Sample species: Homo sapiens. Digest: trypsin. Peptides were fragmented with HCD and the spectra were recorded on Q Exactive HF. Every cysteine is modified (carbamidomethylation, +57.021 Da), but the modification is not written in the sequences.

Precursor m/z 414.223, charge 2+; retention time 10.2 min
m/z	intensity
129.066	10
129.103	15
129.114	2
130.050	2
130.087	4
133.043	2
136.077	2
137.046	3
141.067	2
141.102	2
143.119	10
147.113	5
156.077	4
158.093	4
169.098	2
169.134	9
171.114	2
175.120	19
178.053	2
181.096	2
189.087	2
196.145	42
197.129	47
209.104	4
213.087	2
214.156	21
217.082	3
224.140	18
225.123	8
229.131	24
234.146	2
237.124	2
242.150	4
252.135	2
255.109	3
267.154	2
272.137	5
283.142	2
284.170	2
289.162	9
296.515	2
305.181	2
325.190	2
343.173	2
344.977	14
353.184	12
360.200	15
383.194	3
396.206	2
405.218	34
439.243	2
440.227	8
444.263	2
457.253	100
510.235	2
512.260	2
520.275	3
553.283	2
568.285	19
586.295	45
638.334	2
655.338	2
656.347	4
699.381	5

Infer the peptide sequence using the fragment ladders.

Converting the precursor at m/z 414.223 (2+) to neutral mass gives 826.431 Da.

We read the y series from the C-terminus, starting from water plus a proton (19.018):
y1 175.120: +156.102 = R
y2 289.162: +114.042 = N
y3 360.200: +71.038 = A
y4 457.253: +97.053 = P
y5 586.295: +129.042 = E
y6 699.381: +113.086 = L/I
Beyond the last y ion, up to the whole peptide (MH+): 128.06 = Q

Spectrum assigned to QIEPANR (calc. 826.430 Da). The ladders do not distinguish L from I.

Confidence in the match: 99%
Peak labels: y1 +R = 175.12; y2 +N = 289.16; y3 +A = 360.20; y4 +P = 457.25; y4^2 = 229.13; y5 +E = 586.30; y6 +I = 699.38; b2 +QI = 242.15; y1-NH3 = 158.09; y2-NH3 = 272.14; y3-NH3 = 343.17; y4-H2O = 439.24; y4-NH3 = 440.23; y5-H2O = 568.29; b2-H2O = 224.14; b2-NH3 = 225.12; b3-H2O = 353.18; a2 = 214.16; parent-H2O^2 = 405.22; int(PA-CO) = 141.10; int(PA) = 169.10; int(PAN) = 283.14; R immonium = 129.11